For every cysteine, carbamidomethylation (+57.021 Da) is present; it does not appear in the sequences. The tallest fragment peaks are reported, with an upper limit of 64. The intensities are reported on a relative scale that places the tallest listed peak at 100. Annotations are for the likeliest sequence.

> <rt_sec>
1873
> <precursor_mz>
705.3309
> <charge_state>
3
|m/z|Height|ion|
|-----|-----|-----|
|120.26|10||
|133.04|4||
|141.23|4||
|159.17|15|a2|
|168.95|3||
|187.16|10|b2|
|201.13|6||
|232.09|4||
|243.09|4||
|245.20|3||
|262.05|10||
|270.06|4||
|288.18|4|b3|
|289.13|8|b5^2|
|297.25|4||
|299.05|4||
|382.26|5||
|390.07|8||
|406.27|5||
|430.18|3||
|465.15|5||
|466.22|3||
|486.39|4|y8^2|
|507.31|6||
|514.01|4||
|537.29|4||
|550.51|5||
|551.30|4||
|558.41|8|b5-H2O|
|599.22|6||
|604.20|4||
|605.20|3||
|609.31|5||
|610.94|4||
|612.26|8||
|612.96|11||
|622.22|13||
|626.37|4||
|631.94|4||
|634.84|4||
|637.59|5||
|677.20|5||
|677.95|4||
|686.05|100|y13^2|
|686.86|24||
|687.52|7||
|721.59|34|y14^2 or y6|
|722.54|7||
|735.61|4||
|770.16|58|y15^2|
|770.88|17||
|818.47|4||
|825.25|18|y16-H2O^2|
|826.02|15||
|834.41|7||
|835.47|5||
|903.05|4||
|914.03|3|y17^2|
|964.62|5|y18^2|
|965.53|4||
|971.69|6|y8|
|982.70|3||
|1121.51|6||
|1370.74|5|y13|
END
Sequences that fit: {"SVTCQPAPGSSAHICTVEGR": "90%"}
Formula: C85H140N28O31S2
Calculated mass: 2112.9681 Da
Precursor error: +1.3 ppm
Intensity explained: 48%
Cleavages seen: 5 of 19
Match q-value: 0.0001

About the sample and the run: Sample origin: Methylorubrum extorquens PA1. The proteins underwent trypsin digestion. Acquisition: HCD on Orbitrap Fusion. MS2 resolution: low (0.5 m/z tolerance).